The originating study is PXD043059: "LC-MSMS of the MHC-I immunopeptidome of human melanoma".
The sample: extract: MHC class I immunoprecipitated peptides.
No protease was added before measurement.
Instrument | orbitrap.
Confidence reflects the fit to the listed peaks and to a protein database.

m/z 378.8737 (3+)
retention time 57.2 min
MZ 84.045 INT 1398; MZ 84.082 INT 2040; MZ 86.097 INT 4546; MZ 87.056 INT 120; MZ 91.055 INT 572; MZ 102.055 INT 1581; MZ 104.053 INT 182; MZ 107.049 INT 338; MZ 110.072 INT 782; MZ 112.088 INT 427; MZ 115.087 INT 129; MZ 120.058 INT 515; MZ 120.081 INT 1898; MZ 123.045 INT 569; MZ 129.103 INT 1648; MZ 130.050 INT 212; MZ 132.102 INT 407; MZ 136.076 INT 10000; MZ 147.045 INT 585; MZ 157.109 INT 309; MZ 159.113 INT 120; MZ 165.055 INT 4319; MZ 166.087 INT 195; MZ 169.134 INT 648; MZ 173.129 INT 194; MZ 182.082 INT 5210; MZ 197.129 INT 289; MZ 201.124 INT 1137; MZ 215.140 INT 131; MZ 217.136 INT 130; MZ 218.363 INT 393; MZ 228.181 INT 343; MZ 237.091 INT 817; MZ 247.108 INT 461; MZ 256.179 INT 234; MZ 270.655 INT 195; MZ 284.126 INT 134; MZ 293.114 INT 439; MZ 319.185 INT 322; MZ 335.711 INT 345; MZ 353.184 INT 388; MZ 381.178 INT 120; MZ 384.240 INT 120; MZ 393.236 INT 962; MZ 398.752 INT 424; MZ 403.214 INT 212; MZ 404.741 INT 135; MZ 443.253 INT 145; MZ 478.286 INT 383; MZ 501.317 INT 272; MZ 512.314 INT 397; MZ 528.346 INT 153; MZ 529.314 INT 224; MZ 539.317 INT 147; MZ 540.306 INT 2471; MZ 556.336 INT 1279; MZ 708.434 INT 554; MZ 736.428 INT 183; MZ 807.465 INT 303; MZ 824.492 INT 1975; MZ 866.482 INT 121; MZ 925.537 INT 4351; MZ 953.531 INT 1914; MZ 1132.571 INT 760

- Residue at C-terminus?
  The residue is tyrosine (Y).

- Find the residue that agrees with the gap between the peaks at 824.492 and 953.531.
  Gap of 129.039 observed, consistent with residue mass 129.043 for glutamate (E).

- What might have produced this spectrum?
  RFRLPPGEY
Match confidence: confident, 99%

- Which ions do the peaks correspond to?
  84.05 immonium E-H2O
86.10 immonium L/I
102.06 immonium E
112.09 immonium R-NH3
120.08 immonium F
136.08 immonium Y
182.08 y1
284.13 int(PGE)
293.11 y2-H2O
335.71 b5^2
381.18 int(PPGE)
384.24 b6^2
443.25 b3-NH3
556.34 b4-NH3
807.47 b7-NH3
824.49 b7
925.54 a8
953.53 b8

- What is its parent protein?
  Calpain-1 catalytic subunit (CAPN1, P07384), residues 486 to 494.

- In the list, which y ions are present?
  y1.